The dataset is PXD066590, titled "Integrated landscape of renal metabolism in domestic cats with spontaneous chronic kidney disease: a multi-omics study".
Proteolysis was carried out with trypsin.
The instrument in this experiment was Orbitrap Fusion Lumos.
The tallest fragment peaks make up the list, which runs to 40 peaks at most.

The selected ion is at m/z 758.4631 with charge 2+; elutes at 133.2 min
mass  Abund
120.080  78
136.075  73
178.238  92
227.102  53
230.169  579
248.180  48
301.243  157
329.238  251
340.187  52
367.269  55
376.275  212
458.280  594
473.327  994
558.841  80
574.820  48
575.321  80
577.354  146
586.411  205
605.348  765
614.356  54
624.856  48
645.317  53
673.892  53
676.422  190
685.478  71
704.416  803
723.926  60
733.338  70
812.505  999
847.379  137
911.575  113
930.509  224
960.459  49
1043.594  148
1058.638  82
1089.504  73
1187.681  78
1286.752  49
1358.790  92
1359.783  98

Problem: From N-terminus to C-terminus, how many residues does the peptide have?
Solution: Residues: 9.

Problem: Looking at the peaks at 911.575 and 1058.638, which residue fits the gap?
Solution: Observed difference: 147.063. Matching residue: phenylalanine (F). Residue mass: 147.068.

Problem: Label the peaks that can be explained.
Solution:
ion	m/z
y1 +K[TMT6plex]	376.28
y2 +P	473.33
y3 +L	586.41
y5 +PE	812.51
y6 +V	911.58
y7 +F	1058.64
y8 +E	1187.68
b1 +[TMT6plex]-V	329.24
b2 +E	458.28
b3 +F	605.35
b4 +V	704.42
b6 +PE	930.51
b7 +L	1043.59
a1	301.24
a3	577.35
a4	676.42
PE internal	227.10
PEL internal	340.19
immonium F	120.08
tag ion	230.17

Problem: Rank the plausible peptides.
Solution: [TMT6plex]-VEFVPELPK[TMT6plex]
Estimated confidence: 99%
Could also be: none close

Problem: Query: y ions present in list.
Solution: y1, y2, y3, y5, y6, y7 and y8.

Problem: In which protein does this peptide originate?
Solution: medium-chain acyl-CoA ligase (ACSM4, A0ABI7Z274), residues 552 to 560; it is shared, with other genes numbering 1.